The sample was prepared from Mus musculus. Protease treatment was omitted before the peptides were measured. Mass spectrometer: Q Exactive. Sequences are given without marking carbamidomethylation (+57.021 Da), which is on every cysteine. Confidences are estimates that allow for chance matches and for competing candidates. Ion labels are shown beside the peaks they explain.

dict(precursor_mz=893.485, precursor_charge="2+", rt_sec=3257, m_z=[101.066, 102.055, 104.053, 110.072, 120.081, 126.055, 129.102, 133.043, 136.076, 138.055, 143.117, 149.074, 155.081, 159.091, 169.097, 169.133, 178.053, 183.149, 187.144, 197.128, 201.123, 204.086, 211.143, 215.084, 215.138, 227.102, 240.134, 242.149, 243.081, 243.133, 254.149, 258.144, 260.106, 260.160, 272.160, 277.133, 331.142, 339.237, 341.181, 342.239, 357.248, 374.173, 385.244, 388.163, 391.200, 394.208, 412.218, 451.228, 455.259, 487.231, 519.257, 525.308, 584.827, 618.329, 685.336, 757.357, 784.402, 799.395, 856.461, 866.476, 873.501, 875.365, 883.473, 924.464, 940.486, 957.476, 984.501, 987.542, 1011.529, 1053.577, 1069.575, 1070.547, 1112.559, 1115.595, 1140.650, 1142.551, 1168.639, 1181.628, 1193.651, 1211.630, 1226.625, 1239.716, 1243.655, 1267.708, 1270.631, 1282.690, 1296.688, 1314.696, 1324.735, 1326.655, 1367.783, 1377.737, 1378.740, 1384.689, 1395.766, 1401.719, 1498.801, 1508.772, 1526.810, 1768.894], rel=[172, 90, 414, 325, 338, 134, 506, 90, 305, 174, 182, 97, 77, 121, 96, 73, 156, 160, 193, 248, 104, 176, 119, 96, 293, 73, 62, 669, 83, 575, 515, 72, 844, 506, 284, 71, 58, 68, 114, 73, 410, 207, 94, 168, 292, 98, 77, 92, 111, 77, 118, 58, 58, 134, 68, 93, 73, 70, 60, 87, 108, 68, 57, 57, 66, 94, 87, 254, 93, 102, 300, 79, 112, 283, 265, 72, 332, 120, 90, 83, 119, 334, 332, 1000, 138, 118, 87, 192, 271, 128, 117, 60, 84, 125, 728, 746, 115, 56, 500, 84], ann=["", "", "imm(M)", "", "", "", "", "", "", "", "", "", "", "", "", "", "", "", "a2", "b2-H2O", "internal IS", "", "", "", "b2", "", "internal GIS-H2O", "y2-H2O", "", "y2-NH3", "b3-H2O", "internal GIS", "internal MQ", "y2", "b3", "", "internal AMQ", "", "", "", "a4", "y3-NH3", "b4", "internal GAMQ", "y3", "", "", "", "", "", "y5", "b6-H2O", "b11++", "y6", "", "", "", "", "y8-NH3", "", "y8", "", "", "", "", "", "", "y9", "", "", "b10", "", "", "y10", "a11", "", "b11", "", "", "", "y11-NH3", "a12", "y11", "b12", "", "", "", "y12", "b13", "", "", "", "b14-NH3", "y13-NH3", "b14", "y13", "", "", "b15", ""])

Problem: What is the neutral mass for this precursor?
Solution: It is 1784.955 Da, since (m/z − 1.00728) × 2 gives that value.

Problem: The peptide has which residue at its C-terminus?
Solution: That is leucine or isoleucine (L/I).

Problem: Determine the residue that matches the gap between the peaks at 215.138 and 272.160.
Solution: Measured gap 57.022 versus residue mass 57.021: a match to glycine (G).

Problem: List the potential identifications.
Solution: LTGISAQQNRVVGAMQL
Estimated confidence: very strong, 99%